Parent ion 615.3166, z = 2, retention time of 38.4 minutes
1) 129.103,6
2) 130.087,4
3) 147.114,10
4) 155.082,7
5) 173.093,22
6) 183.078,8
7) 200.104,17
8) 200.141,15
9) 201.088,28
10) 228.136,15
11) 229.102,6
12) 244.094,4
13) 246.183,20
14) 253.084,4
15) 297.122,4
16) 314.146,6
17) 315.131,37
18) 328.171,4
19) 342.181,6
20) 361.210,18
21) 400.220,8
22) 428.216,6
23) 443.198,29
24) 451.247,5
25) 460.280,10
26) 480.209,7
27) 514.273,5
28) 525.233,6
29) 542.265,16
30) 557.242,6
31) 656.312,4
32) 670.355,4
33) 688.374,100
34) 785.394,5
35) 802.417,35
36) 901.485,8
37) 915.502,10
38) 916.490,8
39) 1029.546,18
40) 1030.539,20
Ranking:
* AQN(+0.98)LNPMVDVK (0.75)
* AQ(+0.98)NLNPMVDVK (0.20)
The fragments leave the site open.
From protein: SUMO-activating enzyme subunit 1 (SAE1, Q9UBE0)
Precursor neutral mass: 1228.619 Da
What each peak is (top candidate):
1) 129.103,6 <y1-H2O>
2) 130.087,4 <y1-NH3>
3) 147.114,10 <y1>
4) 155.082,7 <n/a>
5) 173.093,22 <n/a>
6) 183.078,8 <b2-NH3>
7) 200.104,17 <b2>
8) 200.141,15 <internal-LN-CO>
9) 201.088,28 <n/a>
10) 228.136,15 <internal-LN>
11) 229.102,6 <internal-PM>
12) 244.094,4 <internal-QN(+0.98)>
13) 246.183,20 <y2>
14) 253.084,4 <n/a>
15) 297.122,4 <b3-H2O>
16) 314.146,6 <n/a>
17) 315.131,37 <b3>
18) 328.171,4 <internal-PMV>
19) 342.181,6 <n/a>
20) 361.210,18 <y3>
21) 400.220,8 <a4>
22) 428.216,6 <b4>
23) 443.198,29 <internal-PMVD>
24) 451.247,5 <n/a>
25) 460.280,10 <y4>
26) 480.209,7 <n/a>
27) 514.273,5 <n/a>
28) 525.233,6 <b5-NH3>
29) 542.265,16 <b5>
30) 557.242,6 <n/a>
31) 656.312,4 <n/a>
32) 670.355,4 <n/a>
33) 688.374,100 <y6>
34) 785.394,5 <y7-NH3>
35) 802.417,35 <y7>
36) 901.485,8 <n/a>
37) 915.502,10 <y8>
38) 916.490,8 <n/a>
39) 1029.546,18 <n/a>
40) 1030.539,20 <y9>

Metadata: Material from Homo sapiens was analysed. The digesting enzyme was trypsin. Ions fragmented via HCD.